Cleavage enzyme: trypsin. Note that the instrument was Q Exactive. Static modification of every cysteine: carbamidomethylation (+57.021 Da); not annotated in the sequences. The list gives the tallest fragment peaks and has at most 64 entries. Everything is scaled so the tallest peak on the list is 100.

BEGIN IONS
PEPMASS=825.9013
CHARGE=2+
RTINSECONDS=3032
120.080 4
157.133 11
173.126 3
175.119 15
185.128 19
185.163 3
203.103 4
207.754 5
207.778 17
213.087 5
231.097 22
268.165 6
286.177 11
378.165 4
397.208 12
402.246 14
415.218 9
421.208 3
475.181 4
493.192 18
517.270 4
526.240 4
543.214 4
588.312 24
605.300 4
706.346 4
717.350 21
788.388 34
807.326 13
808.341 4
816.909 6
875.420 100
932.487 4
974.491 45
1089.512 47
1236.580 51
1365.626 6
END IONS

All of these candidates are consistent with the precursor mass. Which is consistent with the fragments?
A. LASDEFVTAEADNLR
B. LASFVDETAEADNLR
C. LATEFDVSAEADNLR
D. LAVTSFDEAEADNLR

Option C: LATEFDVSAEADNLR. The matched b and y ions number 7 for A, 7 for B, 14 for C and 7 for D.

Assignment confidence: very high
Peak identities: 120.080 (immonium F); 157.133 (a(2)); 175.119 (y(1)); 185.128 (b(2)); 203.103 (TE-CO internal); 213.087 (TE-H2O internal); 231.097 (TE internal); 268.165 (b(3)-H2O); 286.177 (b(3)); 378.165 (TEF internal); 397.208 (b(4)-H2O); 402.246 (y(3)); 415.218 (b(4)); 493.192 (TEFD internal); 517.270 (y(4)); 588.312 (y(5)); 717.350 (y(6)); 788.388 (y(7)); 875.420 (y(8)); 974.491 (y(9)); 1089.512 (y(10)); 1236.580 (y(11)); 1365.626 (y(12))